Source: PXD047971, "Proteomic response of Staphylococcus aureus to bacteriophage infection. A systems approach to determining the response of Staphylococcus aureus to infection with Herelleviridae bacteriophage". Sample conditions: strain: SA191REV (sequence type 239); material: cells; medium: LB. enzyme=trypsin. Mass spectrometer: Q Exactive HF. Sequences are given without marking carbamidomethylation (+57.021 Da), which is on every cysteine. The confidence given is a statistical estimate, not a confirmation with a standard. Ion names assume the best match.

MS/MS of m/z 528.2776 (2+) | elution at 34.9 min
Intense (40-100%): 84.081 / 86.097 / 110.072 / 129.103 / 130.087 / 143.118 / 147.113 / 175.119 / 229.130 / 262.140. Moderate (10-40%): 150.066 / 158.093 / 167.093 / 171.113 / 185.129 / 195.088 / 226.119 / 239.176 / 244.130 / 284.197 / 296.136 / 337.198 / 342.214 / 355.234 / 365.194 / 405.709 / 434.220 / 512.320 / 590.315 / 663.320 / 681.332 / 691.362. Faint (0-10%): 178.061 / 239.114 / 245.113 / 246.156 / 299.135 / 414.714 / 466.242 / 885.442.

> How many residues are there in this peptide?
Peptide length = 11 residues.

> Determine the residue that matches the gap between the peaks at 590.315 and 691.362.
The two peaks differ by 101.047; this matches threonine (T), residue mass 101.048.

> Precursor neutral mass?
It comes to 1054.541 Da, via (m/z − 1.00728) × 2.

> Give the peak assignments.
84.081 → Imm-K-NH3
86.097 → Imm-L/I
110.072 → Imm-H
129.103 → y1-H2O
130.087 → y1-NH3
143.118 → a2
147.113 → y1
167.093 → int GH-CO
171.113 → b2
195.088 → int GH
239.114 → int HT
244.130 → y2-H2O
245.113 → y2-NH3
262.140 → y2
296.136 → int GHT
337.198 → a4
365.194 → b4
405.709 → y8-H2O^2
414.714 → y8^2
434.220 → y9-H2O^2
466.242 → b5
590.315 → y6
663.320 → b8-H2O
681.332 → b8
691.362 → y7
885.442 → y9

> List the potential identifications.
1. GLGHTGGTIDK (99%)

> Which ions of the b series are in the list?
b2, b4, b5 and b8.

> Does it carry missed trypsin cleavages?
There are none.